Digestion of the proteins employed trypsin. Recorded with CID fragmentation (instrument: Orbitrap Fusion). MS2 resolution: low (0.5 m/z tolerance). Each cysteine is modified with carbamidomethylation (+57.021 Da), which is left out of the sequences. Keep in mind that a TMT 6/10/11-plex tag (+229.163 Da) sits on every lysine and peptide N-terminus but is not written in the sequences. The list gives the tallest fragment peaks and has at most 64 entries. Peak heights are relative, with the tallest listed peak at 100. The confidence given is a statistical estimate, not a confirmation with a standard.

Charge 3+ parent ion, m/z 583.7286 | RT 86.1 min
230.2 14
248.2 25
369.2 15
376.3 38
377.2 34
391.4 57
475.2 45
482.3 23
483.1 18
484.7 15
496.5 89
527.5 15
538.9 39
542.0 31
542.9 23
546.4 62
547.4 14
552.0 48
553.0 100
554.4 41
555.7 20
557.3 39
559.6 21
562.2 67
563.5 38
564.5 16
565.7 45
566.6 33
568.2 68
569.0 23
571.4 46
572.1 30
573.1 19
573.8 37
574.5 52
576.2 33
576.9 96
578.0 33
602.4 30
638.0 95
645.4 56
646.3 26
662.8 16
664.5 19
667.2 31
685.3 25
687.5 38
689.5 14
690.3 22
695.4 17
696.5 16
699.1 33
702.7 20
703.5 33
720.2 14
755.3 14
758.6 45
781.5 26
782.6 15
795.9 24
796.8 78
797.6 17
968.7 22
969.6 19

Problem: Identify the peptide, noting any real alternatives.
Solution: KGHPLLVAVK
ID confidence: 99%
Alternative assignments: none

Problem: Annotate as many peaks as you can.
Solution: 376.3 is y1 | 475.2 is y2 | 546.4 is y3 | 645.4 is y4 | 758.6 is y5 | 968.7 is y7 | 484.7 is y7++ | 781.5 is b3 | 391.4 is b3++ | 496.5 is b5++ | 553.0 is b6++ | 602.4 is b7++ | 638.0 is b8++ | 687.5 is b9++ | 547.4 is y3 iso1 | 646.3 is y4 iso1 | 782.6 is b3 iso1

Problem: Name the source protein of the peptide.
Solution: Epithelial discoidin domain-containing receptor 1 (DDR1, Q08345), residues 646 to 655.

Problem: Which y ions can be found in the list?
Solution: y1, y2, y3, y4, y5 and y7.